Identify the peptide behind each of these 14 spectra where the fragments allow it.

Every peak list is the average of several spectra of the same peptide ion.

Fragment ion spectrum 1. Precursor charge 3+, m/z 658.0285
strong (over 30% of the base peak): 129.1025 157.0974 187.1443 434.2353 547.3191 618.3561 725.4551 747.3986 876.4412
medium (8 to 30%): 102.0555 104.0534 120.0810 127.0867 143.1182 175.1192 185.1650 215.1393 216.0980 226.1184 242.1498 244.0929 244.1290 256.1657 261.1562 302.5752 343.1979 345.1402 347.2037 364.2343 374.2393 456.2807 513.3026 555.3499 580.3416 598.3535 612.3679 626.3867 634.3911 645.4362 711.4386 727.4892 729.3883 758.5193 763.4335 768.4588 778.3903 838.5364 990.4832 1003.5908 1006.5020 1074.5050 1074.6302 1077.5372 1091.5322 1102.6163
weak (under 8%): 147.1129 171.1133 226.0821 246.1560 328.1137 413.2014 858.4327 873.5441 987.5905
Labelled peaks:
102.0555  E immonium
129.1025  a1
143.1182  int(IG-CO)
157.0974  b1
171.1133  int(IG)
175.1192  y1
187.1443  int(IT-CO)
215.1393  int(IT)
216.0980  int(TN)
226.0821  int(NE-H2O)
244.0929  int(NE)
244.1290  int(DK)
246.1560  y2
256.1657  b2
343.1979  a3
345.1402  int(TNE)
347.2037  y3
434.2353  y4
456.2807  int(DKVI)
547.3191  y5
580.3416  b5-H2O
598.3535  b5
618.3561  y6
711.4386  b6
729.3883  y7-H2O
747.3986  y7
768.4588  b7
858.4327  y8-H2O
876.4412  y8
990.4832  y9
1074.5050  y10-NH3
1091.5322  y10
Peptide call: (+43.01)-LVDKVIGITNEEAISTAR 99%
Modifications: carbamylation on the N-terminus; Formula: C84H146N24O30; Residues the ladder does not order: D3-V5

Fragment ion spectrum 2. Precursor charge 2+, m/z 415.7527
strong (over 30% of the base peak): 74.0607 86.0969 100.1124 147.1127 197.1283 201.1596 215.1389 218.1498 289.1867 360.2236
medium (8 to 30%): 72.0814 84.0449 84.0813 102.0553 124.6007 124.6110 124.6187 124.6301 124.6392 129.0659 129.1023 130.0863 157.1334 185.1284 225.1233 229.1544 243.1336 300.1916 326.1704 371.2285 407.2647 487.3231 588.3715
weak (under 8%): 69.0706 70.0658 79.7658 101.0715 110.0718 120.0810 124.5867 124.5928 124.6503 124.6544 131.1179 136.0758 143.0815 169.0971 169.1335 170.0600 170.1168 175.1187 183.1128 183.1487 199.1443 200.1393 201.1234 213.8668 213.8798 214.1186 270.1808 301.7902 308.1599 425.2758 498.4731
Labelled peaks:
74.0607  T immonium
84.0449  E-H2O immonium
84.0813  K-NH3 immonium
86.0969  L/I immonium
102.0553  a1
129.1023  y1-H2O
130.0863  y1-NH3
143.0815  int(AA)
147.1127  y1
199.1443  int(I(+14.02)A)
200.1393  y2-H2O
201.1234  y2-NH3
201.1596  int(TI(+14.02)-CO)
214.1186  int(AAA)
215.1389  a2
218.1498  y2
225.1233  b2-H2O
229.1544  int(TI(+14.02))
243.1336  b2
270.1808  int(I(+14.02)AA)
289.1867  y3
300.1916  int(TI(+14.02)A)
326.1704  b3-H2O
360.2236  y4
371.2285  int(TI(+14.02)AA)
487.3231  y5
588.3715  y6
Peptide call: EITI(+14.02)AAAK 99%
Modifications: methylation on I4; Formula: C37H67N9O12; Residues the ladder does not order: E1-I2

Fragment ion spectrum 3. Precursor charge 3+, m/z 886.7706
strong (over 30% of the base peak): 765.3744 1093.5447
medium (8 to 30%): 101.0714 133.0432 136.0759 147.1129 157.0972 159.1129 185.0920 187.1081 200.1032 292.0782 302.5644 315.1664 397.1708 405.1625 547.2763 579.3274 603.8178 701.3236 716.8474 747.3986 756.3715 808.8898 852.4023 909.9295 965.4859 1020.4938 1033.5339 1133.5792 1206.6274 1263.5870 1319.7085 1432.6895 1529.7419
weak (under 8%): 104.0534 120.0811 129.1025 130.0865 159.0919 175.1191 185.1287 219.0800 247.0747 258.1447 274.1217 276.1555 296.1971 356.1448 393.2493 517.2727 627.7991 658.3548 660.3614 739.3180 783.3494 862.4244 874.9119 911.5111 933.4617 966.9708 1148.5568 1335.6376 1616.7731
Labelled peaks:
101.0714  Q immonium
120.0811  F immonium
129.1025  y1-H2O
130.0865  y1-NH3
136.0759  Y immonium
147.1129  y1
159.0919  W immonium
159.1129  a2
187.1081  b2
315.1664  b3
393.2493  y3
517.2727  y8(2+)
579.3274  y4
1033.5339  y8
1148.5568  y9
1263.5870  y10
Peptide call: SVQFGLSSLAQ(+0.98)YIDDPEEVWFVK 85%; or something unlisted 15%
Modifications: deamidation on Q11; Formula: C124H180N26O39; Residues the ladder does not order: S1-V2, F4-I13, P16-V19, F21-V22

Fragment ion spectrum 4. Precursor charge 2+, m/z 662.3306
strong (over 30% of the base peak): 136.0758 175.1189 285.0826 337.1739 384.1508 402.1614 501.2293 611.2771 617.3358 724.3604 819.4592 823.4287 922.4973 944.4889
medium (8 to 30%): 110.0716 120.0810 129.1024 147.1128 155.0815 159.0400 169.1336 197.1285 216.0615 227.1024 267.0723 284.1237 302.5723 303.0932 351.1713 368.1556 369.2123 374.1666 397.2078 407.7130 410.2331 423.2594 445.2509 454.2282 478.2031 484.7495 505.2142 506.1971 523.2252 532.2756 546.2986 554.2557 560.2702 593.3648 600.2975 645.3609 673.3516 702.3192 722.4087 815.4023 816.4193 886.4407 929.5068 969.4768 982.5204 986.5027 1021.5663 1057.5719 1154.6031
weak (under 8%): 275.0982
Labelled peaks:
136.0758  Y immonium
159.0400  b1
175.1189  y1
216.0615  b2
275.0982  a3
285.0826  b3-H2O
303.0932  b3
374.1666  y3-NH3
384.1508  b4-H2O
402.1614  b4
501.2293  b5
554.2557  y4
600.2975  b6
611.2771  y5
724.3604  y6
823.4287  y7
922.4973  y8
1021.5663  y9
Peptide call: (+43.01)-DGSVVVLGYTDR 99%
Modifications: carbamylation on the N-terminus; Formula: C56H90N16O21; Residues the ladder does not order: Y9-D11

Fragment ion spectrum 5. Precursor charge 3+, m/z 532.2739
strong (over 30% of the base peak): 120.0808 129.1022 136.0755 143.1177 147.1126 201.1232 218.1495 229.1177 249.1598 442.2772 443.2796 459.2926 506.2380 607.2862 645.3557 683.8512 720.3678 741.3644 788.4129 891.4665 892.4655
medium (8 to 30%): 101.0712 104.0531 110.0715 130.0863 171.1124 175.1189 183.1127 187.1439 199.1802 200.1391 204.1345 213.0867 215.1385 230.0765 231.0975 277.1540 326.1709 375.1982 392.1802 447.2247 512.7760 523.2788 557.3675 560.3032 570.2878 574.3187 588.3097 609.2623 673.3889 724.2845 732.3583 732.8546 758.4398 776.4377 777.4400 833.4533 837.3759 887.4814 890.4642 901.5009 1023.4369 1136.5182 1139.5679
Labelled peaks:
101.0712  Q immonium
110.0715  H immonium
129.1022  y1-H2O
130.0863  y1-NH3
147.1126  y1
200.1391  y2-H2O
201.1232  a2
218.1495  y2
229.1177  b2
459.2926  y4
512.7760  y9(2+)
570.2878  y10(2+)
574.3187  y5
645.3557  y6
683.8512  y12(2+)
732.3583  y13-H2O(2+)
732.8546  y13-NH3(2+)
741.3644  y13(2+)
758.4398  y7
837.3759  b7
887.4814  y8
1136.5182  b10
1139.5679  y10
Peptide call: IDNIDHEIADLQAK 99%
Modifications: none; Formula: C68H111N19O25; Residues the ladder does not order: N3-I4, L11-Q12

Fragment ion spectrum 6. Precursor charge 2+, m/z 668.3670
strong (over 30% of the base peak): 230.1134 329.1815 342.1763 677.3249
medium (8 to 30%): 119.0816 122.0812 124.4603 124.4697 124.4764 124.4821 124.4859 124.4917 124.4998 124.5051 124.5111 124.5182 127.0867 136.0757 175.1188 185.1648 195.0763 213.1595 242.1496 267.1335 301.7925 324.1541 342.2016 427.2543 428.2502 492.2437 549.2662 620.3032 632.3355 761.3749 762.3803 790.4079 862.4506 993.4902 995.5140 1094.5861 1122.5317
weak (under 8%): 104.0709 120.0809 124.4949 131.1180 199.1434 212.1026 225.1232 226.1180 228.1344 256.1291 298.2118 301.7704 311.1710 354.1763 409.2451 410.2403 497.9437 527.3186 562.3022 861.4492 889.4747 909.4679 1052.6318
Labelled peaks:
120.0809  F immonium
225.1232  b2-NH3
242.1496  b2
995.5140  y11
1094.5861  y12
Peptide call: IQVAAGSIFSASGK 60%; or QISFVKSHFSR 15%; or something unlisted 25%
More than one sequence is compatible with the scan.

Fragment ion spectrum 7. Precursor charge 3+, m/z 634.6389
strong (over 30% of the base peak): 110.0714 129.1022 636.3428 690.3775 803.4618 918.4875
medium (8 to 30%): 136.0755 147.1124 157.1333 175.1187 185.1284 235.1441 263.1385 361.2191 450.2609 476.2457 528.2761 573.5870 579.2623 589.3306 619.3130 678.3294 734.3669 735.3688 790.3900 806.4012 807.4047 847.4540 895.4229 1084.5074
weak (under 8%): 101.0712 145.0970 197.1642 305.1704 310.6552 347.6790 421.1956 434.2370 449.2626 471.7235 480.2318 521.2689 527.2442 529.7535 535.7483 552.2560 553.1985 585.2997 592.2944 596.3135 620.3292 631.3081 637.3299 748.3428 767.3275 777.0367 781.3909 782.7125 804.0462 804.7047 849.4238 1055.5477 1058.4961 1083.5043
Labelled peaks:
101.0712  Q immonium
110.0714  H immonium
175.1187  y1
361.2191  y3
476.2457  y4
528.2761  y9(2+)
585.2997  y10(2+)
589.3306  y5
678.3294  y12(2+)
690.3775  y6
790.3900  y14-NH3(2+)
803.4618  y7
849.4238  y15(2+)
918.4875  y8
1055.5477  y9
Peptide call: GM(+15.99)TQLGENHDITLDVSR 99%
Modifications: oxidation on M2; Formula: C77H128N24O30S; Residues the ladder does not order: G1-M2, T3-L5, G6-E7, V15-S16

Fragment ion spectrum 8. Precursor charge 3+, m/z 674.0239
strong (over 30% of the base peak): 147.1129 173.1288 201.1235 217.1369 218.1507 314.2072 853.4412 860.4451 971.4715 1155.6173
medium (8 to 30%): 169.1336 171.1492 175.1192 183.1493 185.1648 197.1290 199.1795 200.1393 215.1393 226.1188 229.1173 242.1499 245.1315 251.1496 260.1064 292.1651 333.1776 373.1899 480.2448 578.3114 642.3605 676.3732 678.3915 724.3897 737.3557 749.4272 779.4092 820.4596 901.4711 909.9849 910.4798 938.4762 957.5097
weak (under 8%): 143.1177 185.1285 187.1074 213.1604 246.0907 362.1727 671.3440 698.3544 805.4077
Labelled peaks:
147.1129  y1
173.1288  a2
200.1393  y2-H2O
201.1235  b2
217.1369  int(IM-CO)
218.1507  y2
242.1499  int(AAV)
245.1315  int(IM)
292.1651  int(YK)
314.2072  b3
333.1776  y3
362.1727  int(VFD)
480.2448  y4
578.3114  y11(2+)
642.3605  y12(2+)
678.3915  y6
737.3557  b6
749.4272  y7
779.4092  y14-H2O(2+)
820.4596  y8
901.4711  y16-H2O(2+)
910.4798  y16(2+)
957.5097  y9
1155.6173  y11
Peptide call: SLIMQ(+0.98)YKPTHAAVVFDAK 99%
Modifications: deamidation on Q5; Formula: C93H146N22O26S; Residues the ladder does not order: S1-L2, M4-Y6, P8-T9

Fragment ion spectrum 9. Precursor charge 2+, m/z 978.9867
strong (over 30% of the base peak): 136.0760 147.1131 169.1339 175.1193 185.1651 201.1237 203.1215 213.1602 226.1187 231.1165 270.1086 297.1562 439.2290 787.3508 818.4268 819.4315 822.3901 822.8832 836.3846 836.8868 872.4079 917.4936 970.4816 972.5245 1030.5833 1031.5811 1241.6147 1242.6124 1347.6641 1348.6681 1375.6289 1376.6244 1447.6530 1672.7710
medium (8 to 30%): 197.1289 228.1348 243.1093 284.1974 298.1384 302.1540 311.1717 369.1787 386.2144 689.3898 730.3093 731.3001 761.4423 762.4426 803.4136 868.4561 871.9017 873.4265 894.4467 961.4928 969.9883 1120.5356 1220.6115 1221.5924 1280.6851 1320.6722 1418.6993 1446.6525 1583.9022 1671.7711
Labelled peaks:
270.1086  b3-H2O
730.3093  b8-H2O
731.3001  b8-NH3
868.4561  y8
969.9883  prec-H2O(2+)
970.4816  prec-NH3(2+)
1280.6851  y12
Peptide call: EASAGNFADLLAHSDGLIK(+27.99) 60%; or something unlisted 40%

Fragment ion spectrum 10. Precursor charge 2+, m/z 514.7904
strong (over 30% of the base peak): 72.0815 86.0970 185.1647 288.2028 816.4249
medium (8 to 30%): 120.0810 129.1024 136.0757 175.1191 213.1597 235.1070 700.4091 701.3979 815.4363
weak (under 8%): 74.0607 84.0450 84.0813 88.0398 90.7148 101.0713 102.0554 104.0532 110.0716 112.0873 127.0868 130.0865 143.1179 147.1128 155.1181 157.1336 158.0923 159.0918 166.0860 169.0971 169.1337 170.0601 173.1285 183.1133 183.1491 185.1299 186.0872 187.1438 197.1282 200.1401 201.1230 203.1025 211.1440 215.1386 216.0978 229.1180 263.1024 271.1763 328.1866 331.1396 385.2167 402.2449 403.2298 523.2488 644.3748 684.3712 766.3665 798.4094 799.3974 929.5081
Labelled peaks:
72.0815  V immonium
84.0450  Q-NH3 immonium
86.0970  L/I immonium
88.0398  D immonium
101.0713  Q immonium
112.0873  R-NH3 immonium
158.0923  y1-NH3
175.1191  y1
185.1647  a2
186.0872  int(GQ)
201.1230  int(ID-CO)
213.1597  b2
229.1180  int(ID)
271.1763  y2-NH3
288.2028  y2
328.1866  b3
385.2167  y3-H2O
403.2298  y3
644.3748  y5
684.3712  y6-NH3
701.3979  y6
798.4094  y7-H2O
799.3974  y7-NH3
816.4249  y7
929.5081  y8
Peptide call: VIDGQIN(+0.98)LR 95%; or VIDGQ(+0.98)INLR 5%
Positional isomers that this scan does not fully resolve.
Modifications: deamidation on N7; Formula: C44H77N13O15; Residues the ladder does not order: Q5-I6

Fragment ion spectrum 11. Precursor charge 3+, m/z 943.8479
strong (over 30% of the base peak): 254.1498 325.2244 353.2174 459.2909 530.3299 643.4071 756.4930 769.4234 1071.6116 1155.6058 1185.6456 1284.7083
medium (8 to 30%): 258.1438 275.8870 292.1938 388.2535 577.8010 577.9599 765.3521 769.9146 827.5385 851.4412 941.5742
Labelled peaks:
254.1498  int(GPV)
258.1438  y2-NH3
353.2174  int(GPVV)
388.2535  y3
459.2909  y4
530.3299  y5
643.4071  y6
756.4930  y7
769.4234  y15(2+)
769.9146  y15(2+) 13C
827.5385  y8
941.5742  y9
1185.6456  y11
1284.7083  y12
Peptide call: M(+15.99)KSSAIFINAGRGPVVDENALIAALQK 90%
Modifications: oxidation on M1; Formula: C124H209N35O38S; Residues the ladder does not order: M1-R12, G13-V15, D17-E18, L25-K27

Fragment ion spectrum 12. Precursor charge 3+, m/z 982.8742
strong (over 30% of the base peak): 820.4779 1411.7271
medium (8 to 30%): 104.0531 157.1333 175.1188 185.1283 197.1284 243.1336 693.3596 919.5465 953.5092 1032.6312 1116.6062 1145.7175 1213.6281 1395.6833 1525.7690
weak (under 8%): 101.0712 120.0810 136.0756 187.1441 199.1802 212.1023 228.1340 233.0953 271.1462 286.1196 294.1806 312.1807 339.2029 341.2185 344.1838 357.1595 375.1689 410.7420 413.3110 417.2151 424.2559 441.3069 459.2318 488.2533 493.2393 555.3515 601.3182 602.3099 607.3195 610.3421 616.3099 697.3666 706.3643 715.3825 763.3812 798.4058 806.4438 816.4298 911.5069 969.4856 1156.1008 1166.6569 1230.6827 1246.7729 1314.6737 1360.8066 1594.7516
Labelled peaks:
101.0712  Q immonium
104.0531  M immonium
157.1333  a2
175.1188  y1
185.1283  b2
197.1284  int(VP)
228.1340  int(QV)
233.0953  int(MT)
312.1807  y2
339.2029  int(PIQ)
375.1689  int(AMTA)
410.7420  y7(2+)
417.2151  b4
488.2533  b5
610.3421  y5
616.3099  b6
697.3666  b7-H2O
715.3825  b7
816.4298  b8
820.4779  y7
911.5069  b9-H2O
919.5465  y8
1032.6312  y9
1145.7175  y10
1246.7729  y11
1360.8066  y12
Peptide call: IAMTAQVTLITDEAQNTLLVPIQAVHR 99%
Modifications: none; Formula: C129H220N36O40S; Residues the ladder does not order: I1-A2, M3-T4, L9-Q15, P21-I22, Q23-V25

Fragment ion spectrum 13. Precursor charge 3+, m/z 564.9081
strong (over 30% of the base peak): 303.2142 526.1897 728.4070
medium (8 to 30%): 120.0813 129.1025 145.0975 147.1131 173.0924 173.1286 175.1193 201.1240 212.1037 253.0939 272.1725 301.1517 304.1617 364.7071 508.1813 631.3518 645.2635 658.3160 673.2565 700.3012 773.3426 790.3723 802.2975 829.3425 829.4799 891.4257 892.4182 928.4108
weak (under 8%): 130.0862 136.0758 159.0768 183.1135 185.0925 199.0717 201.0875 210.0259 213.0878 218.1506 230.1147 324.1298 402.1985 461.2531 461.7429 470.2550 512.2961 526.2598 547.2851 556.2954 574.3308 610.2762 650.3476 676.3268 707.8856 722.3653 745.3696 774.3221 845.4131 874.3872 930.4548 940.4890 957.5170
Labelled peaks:
120.0813  F immonium
175.1193  y1
253.0939  b2
303.2142  y2
324.1298  b3
508.1813  b5-H2O
526.1897  b5
547.2851  y4
645.2635  a6
658.3160  y5-H2O
673.2565  b6
676.3268  y5
773.3426  y6-NH3
790.3723  y6
802.2975  b7
874.3872  y7-NH3
891.4257  y7
892.4182  y7 13C
Peptide call: HDASDFETNT(+27.99)EDKR 99%
Modifications: formylation on T10; Formula: C68H101N21O30; Residues the ladder does not order: H1-D2, S4-D5, E11-D12

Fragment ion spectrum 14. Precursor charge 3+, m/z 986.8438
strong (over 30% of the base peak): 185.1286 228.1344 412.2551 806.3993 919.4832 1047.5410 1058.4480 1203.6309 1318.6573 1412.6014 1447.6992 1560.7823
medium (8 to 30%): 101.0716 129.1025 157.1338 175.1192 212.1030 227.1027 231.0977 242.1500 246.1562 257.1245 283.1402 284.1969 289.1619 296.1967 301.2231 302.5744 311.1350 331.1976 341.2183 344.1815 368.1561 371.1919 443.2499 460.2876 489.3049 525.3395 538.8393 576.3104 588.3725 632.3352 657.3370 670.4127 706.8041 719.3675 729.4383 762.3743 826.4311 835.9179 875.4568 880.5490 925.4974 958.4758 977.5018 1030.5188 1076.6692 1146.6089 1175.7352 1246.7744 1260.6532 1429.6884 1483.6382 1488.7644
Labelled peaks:
101.0716  Q immonium
175.1192  y1
231.0977  b2
289.1619  y2
296.1967  int(PVV)
344.1815  b3
443.2499  b4
489.3049  b9(2+)
538.8393  b10(2+)
588.3725  b11(2+)
670.4127  b6
706.8041  y12(2+)
729.4383  b14-H2O(2+)
880.5490  b8
1058.4480  y9
1076.6692  b10
1175.7352  b11
1246.7744  b12
1412.6014  y12
1483.6382  y13
Peptide call: TELVKVPLPVVAQTAPEQPEENNADNR 99%
Modifications: none; Formula: C127H208N36O45; Residues the ladder does not order: T1-E2, K5-V6, P7-L8, Q13-T14, P16-Q18, P19-D25

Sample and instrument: Sample species: Escherichia coli. These are HCD spectra.